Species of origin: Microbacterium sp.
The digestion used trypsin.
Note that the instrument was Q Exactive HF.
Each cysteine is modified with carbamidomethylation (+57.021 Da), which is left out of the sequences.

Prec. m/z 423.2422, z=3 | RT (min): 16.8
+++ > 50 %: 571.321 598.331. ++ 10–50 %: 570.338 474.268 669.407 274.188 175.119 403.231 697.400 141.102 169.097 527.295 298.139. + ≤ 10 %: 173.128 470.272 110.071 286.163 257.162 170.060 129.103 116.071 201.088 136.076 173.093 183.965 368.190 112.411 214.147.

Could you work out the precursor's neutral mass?
1266.705 Da; that is (m/z − 1.00728) times 3.

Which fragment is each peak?
y1+ +R 175.12, y2+ +V 274.19, y3+ +E 403.23, y4+ +A 474.27, y5+ +P 571.32, y5++ 286.16, b4+ 470.27, b5+ +G 527.30, b6+ +A 598.33, b7+ +V 697.40, y2-NH3+ 257.16, a6+ 570.34, a7+ 669.41, int(PA-CO) 141.10, int(PA) 169.10, int(AE-CO) 173.09, int(AE) 201.09, int(PAE) 298.14

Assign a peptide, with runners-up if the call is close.
#1 LRAEGAVPAEVR - 99%